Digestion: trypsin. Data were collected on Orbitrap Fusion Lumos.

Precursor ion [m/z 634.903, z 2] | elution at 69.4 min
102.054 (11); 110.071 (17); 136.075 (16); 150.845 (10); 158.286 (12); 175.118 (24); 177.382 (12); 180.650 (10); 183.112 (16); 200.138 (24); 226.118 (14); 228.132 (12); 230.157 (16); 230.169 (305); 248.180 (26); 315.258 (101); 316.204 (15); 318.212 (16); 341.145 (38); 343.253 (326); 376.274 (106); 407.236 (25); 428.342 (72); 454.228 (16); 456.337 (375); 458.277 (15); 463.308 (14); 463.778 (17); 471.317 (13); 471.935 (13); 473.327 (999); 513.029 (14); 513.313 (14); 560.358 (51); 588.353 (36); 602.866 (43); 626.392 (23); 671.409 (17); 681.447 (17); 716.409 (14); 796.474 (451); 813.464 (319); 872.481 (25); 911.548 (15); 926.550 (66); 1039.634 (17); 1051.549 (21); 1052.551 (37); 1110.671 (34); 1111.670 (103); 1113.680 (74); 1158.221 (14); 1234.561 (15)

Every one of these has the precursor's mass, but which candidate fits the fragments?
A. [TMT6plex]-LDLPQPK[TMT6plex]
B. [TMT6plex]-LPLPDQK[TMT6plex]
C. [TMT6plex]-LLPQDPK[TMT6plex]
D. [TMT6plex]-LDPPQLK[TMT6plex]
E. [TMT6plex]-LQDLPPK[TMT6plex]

The answer is C.

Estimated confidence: high
Ion assignments: int(PQ) 226.118, intact tag 230.169, a1 315.258, int(PQD) 341.145, b1 343.253, y1 376.274, y5²⁺ 407.236, a2 428.342, int(LPQD) 454.228, b2 456.337, y6²⁺ 463.778, y2 473.327, y3 588.353, precursor-NH3²⁺ 626.392, b4 681.447, y4 716.409, b5 796.474, y5 813.464, y6 926.550